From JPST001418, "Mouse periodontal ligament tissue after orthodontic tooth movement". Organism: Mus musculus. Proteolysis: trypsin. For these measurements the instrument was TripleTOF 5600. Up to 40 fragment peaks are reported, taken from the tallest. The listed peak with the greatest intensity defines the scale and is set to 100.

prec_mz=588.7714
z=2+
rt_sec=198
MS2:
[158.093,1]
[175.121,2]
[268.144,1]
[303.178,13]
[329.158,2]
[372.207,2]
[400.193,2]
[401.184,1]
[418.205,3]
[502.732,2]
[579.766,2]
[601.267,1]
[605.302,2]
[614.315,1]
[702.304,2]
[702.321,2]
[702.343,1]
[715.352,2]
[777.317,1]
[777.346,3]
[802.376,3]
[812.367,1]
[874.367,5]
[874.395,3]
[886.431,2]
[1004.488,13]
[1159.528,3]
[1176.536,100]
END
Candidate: GDTGNTGRDGAR
Confidence in the match: probable
Alternatives: n/a
Chemical formula: C43H73N19O20
Calculated mass: 1175.5279 Da
Mass error: +0.3 ppm
Taxon: Mus musculus
Order taken from the database: G1-D2, T3-R8, G10-A11
Labelled peaks:
  158.093 y1-NH3
  175.121 y1
  303.178 y3
  329.158 GRD internal
  400.193 y4-H2O
  418.205 y4
  579.766 precursor-H2O++
  715.352 y7-NH3
  874.367 b9
  1004.488 y10
  1176.536 precursor